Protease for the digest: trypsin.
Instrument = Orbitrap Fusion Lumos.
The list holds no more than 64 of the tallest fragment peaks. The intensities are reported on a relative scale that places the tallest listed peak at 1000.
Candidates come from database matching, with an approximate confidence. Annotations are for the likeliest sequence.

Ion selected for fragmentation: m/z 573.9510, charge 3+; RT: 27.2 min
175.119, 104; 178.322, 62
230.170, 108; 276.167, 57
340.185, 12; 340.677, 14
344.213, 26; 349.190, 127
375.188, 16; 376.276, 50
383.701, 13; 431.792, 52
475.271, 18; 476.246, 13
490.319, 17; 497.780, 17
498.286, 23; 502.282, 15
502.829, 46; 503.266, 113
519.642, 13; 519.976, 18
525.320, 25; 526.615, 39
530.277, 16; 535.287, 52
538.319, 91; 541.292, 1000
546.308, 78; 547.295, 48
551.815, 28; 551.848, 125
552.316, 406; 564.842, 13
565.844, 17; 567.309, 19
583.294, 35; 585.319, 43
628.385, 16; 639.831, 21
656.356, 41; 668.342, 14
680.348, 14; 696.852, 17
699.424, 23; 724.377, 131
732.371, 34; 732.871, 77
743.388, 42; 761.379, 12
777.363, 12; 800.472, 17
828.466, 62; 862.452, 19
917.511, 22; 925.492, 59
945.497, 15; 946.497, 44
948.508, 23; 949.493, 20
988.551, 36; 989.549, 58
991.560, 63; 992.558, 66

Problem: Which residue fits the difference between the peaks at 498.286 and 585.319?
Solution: The gap is 87.033, which matches serine (S), residue mass 87.032.

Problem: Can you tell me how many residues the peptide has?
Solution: Residue count: 15.

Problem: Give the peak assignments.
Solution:
  175.119 y1
  503.266 y4
  349.190 y6++
  344.213 b2
  498.286 b4
  585.319 b5
  656.356 b6
  743.388 b7
  583.294 y5-NH3
  680.348 y6-NH3
  340.185 y6-H2O++
  340.677 y6-NH3++
  383.701 y7-H3PO4++
  639.831 y13-H3PO4++
  668.342 y14-H3PO4++
  567.309 b5-H2O
  925.492 b9-H3PO4
  724.377 b14-H3PO4++
  541.292 precursor-H3PO4+++
  230.170 cleaved tag

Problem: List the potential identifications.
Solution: [TMT6plex]-GGPGSASLS[Phospho]PPRGDR (99%)

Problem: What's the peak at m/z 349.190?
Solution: m/z: 349.190 | Ion: y6++ | Description: the last 6 residues (PPRGDR), charge 2+

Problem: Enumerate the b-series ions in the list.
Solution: b2, b4, b5, b6 and b7.